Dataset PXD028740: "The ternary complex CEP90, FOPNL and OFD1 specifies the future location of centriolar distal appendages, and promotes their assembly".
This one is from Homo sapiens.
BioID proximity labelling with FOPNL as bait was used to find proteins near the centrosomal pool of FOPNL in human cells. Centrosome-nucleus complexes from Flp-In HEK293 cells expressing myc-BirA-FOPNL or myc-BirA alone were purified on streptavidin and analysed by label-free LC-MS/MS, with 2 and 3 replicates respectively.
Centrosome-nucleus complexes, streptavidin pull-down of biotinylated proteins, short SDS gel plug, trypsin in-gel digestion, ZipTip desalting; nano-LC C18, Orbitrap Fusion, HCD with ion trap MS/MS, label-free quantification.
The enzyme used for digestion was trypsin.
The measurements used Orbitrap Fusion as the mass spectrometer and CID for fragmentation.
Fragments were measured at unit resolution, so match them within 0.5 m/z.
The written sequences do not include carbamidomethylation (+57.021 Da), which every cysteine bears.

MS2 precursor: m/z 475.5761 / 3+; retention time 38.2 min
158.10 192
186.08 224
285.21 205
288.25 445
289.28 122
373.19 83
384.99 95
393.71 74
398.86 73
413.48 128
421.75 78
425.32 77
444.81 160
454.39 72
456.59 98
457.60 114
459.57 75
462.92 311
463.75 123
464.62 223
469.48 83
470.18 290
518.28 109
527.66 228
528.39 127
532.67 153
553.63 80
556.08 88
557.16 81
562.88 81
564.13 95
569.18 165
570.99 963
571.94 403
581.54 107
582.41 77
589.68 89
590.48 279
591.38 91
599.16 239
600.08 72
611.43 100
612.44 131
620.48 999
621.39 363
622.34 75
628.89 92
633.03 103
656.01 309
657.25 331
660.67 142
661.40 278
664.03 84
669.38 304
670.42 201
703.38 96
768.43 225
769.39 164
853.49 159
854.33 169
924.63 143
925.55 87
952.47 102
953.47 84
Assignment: NAVSEGVVHEDLR - secure
PTMs: none
Formula: C59H97N19O22
Calculated monoisotopic mass: 1423.7056 Da
Mass error: +0.6 ppm
Share of listed intensity explained: 42%
Bonds covered: 7 of 12
Source protein: Nucleolar protein 56 (NOP56, O00567)
Residues: 65-77
Measured neutral mass: 1423.706 Da
Residues whose order the peaks leave open: S4-E5, G6-V7, H9-D11, L12-R13
Marked peaks: 158.10: a2 or y1-NH3, 186.08: b2, 285.21: b3, 288.25: y2, 384.99: y6++, 425.32: y7-H2O++, 462.92: y8++, 570.99: y10++, 620.48: y11++, 656.01: y12++, 657.25: b7, 669.38: y5, 768.43: y6, 924.63: y8, 925.55: y8 isotope